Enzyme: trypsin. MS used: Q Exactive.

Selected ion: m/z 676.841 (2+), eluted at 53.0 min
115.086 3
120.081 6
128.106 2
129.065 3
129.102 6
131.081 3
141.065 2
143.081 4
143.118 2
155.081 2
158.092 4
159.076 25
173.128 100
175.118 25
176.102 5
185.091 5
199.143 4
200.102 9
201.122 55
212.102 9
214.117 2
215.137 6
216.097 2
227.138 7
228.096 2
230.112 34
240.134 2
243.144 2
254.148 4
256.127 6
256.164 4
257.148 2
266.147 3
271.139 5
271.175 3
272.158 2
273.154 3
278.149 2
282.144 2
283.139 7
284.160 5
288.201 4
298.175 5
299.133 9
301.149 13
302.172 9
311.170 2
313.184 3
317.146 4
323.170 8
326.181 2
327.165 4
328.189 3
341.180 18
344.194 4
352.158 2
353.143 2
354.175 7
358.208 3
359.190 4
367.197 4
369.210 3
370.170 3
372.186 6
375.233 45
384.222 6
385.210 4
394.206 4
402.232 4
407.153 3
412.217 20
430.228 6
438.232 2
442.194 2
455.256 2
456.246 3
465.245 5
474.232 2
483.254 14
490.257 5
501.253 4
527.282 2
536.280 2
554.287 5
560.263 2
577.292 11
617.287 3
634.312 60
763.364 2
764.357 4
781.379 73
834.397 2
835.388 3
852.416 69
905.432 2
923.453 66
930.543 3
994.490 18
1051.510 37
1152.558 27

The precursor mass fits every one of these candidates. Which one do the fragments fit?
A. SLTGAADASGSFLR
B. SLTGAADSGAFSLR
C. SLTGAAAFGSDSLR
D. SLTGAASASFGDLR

Option: C; peptide: SLTGAAAFGSDSLR. Matched b and y ions per candidate: 11 for A, 12 for B, 16 for C and 11 for D.

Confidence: 99%
Assigned peaks: internal AA-CO (115.086), imm. F (120.081), internal GA (129.065), internal TG-CO (131.081), internal TG-H2O (141.065), internal AA (143.081), y1-NH3 (158.092), internal TG (159.076), a2 (173.128), y1 (175.118), internal GAA (200.102), b2 (201.122), internal TGA-H2O (212.102), internal AAA (214.117), internal LT (215.137), internal TGA (230.112), internal LTG-H2O (254.148), internal GAAA (271.139), y2-NH3 (271.175), internal LTG (272.158), b3-H2O (284.160), y2 (288.201), internal TGAA (301.149), b3 (302.172), b4-H2O (341.180), y3-NH3 (358.208), b4 (359.190), y3 (375.233), a5 (402.232), internal FGSD (407.153), b5-H2O (412.217), b5 (430.228), b6-H2O (483.254), y4 (490.257), b7-H2O (554.287), y5-NH3 (560.263), y5 (577.292), y6-NH3 (617.287), y6 (634.312), y7-H2O (763.364), y7-NH3 (764.357), y7 (781.379), y8-NH3 (835.388), y8 (852.416), y9 (923.453), y10 (994.490), y11 (1051.510), y12 (1152.558)